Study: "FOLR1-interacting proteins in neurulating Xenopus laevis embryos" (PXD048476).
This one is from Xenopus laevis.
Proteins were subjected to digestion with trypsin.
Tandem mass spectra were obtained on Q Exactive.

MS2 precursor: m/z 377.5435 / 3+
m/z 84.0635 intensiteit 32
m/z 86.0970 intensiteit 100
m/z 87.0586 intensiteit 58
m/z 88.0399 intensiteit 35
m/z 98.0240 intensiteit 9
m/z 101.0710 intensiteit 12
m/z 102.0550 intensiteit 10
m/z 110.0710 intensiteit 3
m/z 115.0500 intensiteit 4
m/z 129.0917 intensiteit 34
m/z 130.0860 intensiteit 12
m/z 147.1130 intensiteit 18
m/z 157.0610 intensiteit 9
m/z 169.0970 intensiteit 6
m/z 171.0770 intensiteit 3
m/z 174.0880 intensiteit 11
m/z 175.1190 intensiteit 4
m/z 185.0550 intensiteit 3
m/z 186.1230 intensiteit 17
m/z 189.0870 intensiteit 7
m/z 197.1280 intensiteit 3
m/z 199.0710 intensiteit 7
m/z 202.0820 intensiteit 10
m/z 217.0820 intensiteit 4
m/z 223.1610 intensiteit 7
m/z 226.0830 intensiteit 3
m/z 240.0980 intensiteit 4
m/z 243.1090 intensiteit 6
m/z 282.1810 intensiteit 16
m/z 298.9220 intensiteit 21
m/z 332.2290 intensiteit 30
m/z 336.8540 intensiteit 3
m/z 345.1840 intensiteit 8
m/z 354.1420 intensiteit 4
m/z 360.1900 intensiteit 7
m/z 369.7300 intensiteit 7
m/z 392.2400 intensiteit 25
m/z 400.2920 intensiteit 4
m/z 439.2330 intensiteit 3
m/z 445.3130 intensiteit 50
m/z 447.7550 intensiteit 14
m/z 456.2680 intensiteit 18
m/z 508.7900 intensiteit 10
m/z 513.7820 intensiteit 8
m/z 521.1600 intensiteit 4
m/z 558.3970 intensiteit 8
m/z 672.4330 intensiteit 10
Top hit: NSEQNILK(+57.02)K
Assignment confidence: 90%
Modifications: carbamidomethylation on K8 | Chemical formula: C47H83N15O17 | Theoretical neutral mass: 1129.6091 Da | Explained intensity: 53% | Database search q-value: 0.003 | From protein: Vitellogenin-A1 (LOC108714181, A0A1L8GLM1) | Protein positions: 937-945 | Species: Xenopus laevis | Measured neutral mass: 1129.609 Da
Matched peaks: 147.11 -> y1 +K, 332.23 -> y2 +K(+57.02), 445.31 -> y3 +L, 223.16 -> y3²⁺, 558.40 -> y4 +I, 672.43 -> y5 +N, 508.79 -> y8²⁺ +SEQ, 202.08 -> b2 +NS, 130.09 -> y1-NH3, 392.24 -> y6-NH3²⁺, 456.27 -> y7-H2O²⁺, 185.06 -> b2-NH3, 174.09 -> a2, 189.09 -> SE-CO internal, 199.07 -> SE-H2O internal, 217.08 -> SE internal, 243.11 -> QN internal, 86.10 -> immonium L/I, 101.07 -> immonium Q, 102.06 -> immonium E